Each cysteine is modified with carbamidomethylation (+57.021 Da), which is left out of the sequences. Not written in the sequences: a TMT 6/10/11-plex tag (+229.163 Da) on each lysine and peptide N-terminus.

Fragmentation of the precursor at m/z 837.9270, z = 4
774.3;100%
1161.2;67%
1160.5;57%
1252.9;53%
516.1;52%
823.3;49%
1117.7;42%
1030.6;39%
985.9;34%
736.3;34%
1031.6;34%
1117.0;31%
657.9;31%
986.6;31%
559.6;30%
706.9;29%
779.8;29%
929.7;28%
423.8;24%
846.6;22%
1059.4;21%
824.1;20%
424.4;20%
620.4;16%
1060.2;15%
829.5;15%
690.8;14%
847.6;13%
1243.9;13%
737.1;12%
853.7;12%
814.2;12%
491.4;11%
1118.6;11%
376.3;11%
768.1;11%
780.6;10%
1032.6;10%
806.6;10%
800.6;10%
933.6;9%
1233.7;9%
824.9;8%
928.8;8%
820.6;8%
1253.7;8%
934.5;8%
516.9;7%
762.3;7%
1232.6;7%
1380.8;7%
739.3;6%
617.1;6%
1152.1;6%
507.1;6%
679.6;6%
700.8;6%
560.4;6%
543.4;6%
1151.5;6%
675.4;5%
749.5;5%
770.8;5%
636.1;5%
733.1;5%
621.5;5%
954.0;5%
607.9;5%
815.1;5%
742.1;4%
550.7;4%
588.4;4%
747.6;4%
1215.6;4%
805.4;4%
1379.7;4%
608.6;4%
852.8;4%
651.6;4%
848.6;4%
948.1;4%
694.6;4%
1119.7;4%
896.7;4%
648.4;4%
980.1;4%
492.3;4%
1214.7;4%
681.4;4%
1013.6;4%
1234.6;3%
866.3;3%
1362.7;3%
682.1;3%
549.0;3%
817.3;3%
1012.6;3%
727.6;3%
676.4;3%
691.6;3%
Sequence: RPPSQSLTSSSLSSPDIFDSPSPEEDK
Confidence in the match: 99%
Chemical formula: C138[13C]8H232N34[15N]2O53
Precursor mass error: +0.4 ppm
Explained intensity: 44%
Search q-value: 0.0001
Taxon: Homo sapiens
Precursor neutral mass: 3347.679 Da
Peaks accounted for: 376.3 = y1, 491.4 = y2, 620.4 = y3, 749.5 = y4, 846.6 = y5, 423.8 = y5(2+), 933.6 = y6, 1030.6 = y7, 516.1 = y7(2+), 1117.7 = y8, 559.6 = y8(2+), 1232.6 = y9, 1379.7 = y10, 896.7 = y14(2+), 736.3 = b12(2+), 779.8 = b13(2+), 823.3 = b14(2+), 985.9 = b17(2+), 1059.4 = b18(2+), 1117.0 = b19(2+), 1160.5 = b20(2+), 829.5 = y5-NH3, 1012.6 = y7-H2O, 1214.7 = y9-H2O, 1215.6 = y9-NH3, 814.2 = b14-H2O(2+), 492.3 = y2 iso1, 621.5 = y3 iso1, 847.6 = y5 iso1, 1118.6 = y8 iso1

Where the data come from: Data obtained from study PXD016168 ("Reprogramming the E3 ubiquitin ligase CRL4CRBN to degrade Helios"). Sample source (organism): Homo sapiens. Conditions of this sample: run type: fraction series; strain: Jurkat; material: cells; health: T-cell acute lymphoblastic leukemia cell line; time: 4 hours; tmt channels: vehicle (DMSO) x3, ALV1 1 µM, ALV2 1 µM; fraction: 21. The protease here was trypsin. The instrument was Orbitrap Fusion Lumos, and the fragmentation method was CID. The fragment scans are low resolution (about ±0.5 m/z).